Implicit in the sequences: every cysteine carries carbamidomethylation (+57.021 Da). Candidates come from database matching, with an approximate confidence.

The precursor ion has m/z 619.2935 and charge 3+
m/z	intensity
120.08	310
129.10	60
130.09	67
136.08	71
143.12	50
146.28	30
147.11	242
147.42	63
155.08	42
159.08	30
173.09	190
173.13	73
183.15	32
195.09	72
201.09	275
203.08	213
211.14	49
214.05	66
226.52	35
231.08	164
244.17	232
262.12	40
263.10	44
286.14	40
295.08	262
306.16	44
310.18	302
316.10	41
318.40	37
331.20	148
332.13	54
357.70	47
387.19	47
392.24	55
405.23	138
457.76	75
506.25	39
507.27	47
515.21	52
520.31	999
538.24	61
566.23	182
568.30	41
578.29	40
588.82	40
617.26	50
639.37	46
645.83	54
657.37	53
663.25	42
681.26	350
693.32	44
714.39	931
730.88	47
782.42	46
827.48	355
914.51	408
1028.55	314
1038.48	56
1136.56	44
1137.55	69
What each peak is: y1+ +K = 147.11, y2+ +Y = 310.18, y4+ +PI = 520.31, y5+ +H = 657.37, y6+ +G = 714.39, y6++ = 357.70, y7+ +I = 827.48, y8+ +S = 914.51, y8++ = 457.76, y9+ +N = 1028.55, y11++ +DF = 645.83, y13++ +GI = 730.88, b2+ +M(ox)M(ox) = 295.08, b5+ +TGI = 566.23, b6+ +D = 681.26, y1-H2O+ = 129.10, y1-NH3+ = 130.09, b2-CH4SO+ = 231.08, b3-CH4SO+ = 332.13, b6-CH4SO+ = 617.26, b6-H2O+ = 663.25, a5+ = 538.24, internal-TG = 159.08, internal-PI-CO = 183.15, internal-GH = 195.09, internal-PI = 211.14, internal-FN = 262.12, internal-DF = 263.10, internal-GID = 286.14, internal-TGID = 387.19, internal-IGHP = 405.23, imm F = 120.08, imm Y = 136.08
Top hit: M(ox)M(ox)TGIDFNSIGHPIYK
How sure: 0.99
Modifications: oxidation on M1 and oxidation on M2; Formula: C82H126N20O25S2; Share of listed intensity explained: 74%; Backbone bonds with an ion: 12 of 15; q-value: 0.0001; Source protein: Myb-binding protein 1A-like protein (LOC113502868, A0A7E5WJ99); Measured neutral mass: 1854.859 Da

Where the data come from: The study covers Spodoptera frugiperda and Trichoplusia ni. Experimental condition: strain: High Five; material: cells; extract: tryptic peptides, high pH reversed-phase prefractionated; method: MaxQuant Andromeda peak list, HCD FTMS. Digested with trypsin. Processing: isotope clusters collapsed and converted to charge 1; other peaks left as measured.